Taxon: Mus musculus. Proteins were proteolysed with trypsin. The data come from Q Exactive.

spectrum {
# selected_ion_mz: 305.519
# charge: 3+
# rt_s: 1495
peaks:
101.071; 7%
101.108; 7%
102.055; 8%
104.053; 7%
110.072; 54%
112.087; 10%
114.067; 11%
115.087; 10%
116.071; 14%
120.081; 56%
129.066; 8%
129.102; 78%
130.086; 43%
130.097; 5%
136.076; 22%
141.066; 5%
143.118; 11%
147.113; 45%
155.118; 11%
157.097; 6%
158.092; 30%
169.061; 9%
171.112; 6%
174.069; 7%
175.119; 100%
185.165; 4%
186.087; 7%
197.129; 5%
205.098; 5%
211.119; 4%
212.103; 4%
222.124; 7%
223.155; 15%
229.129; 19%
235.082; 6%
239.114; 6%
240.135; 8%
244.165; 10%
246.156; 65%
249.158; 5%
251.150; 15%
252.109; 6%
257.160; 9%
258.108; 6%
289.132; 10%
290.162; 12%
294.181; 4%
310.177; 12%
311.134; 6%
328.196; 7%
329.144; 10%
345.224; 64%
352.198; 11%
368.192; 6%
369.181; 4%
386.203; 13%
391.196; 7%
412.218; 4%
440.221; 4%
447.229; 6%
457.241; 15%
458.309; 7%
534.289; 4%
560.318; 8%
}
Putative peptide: KQEALVAR
Estimated confidence: 99%
Formula: C39H71N13O12; Calculated mass: 913.5345 Da; Matched intensity: 48%; Cleavages seen: 6 of 7; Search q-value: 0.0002; Protein: Spectrin alpha chain, non-erythrocytic 1 (Sptan1, P16546); Protein's organism: Mus musculus; Measured neutral mass: 913.535 Da; Order not fixed by the main ion series: K1-Q2
Assignments: Q immonium (101.071), a1 (101.108), E immonium (102.055), R-17 immonium (112.087), b2-18^2 (120.081), int(VA-28) (143.118), y1-17 (158.092), int(VA) (171.112), y1 (175.119), y2-17 (229.129), b2-17 (240.135), y2 (246.156), b2 (257.160), int(QE) (258.108), int(QEA-18) (311.134), y3-17 (328.196), int(QEA) (329.144), y3 (345.224), b3-18 (368.192), b3-17 (369.181), b3 (386.203), b4 (457.241), y4 (458.309)